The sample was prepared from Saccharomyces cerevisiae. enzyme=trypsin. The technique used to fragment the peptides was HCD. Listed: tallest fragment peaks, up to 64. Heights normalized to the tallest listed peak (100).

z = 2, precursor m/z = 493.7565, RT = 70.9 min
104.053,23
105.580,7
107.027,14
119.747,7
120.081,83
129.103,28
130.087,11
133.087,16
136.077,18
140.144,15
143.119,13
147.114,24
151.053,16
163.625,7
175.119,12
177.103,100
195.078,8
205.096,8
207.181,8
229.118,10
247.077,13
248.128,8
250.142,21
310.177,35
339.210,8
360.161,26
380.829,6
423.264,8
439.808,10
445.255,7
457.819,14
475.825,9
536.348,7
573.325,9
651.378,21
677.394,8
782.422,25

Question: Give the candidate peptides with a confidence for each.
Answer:
- GFMDLLYK [99%]

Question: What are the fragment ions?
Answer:
- Imm-M, 104.05
- Imm-F, 120.08
- y1-H2O, 129.10
- y1-NH3, 130.09
- Imm-Y, 136.08
- y1, 147.11
- a2, 177.10
- b2, 205.10
- DL internal, 229.12
- MD internal, 247.08
- y2, 310.18
- MDL internal, 360.16
- y3, 423.26
- y4, 536.35
- y5, 651.38
- y6, 782.42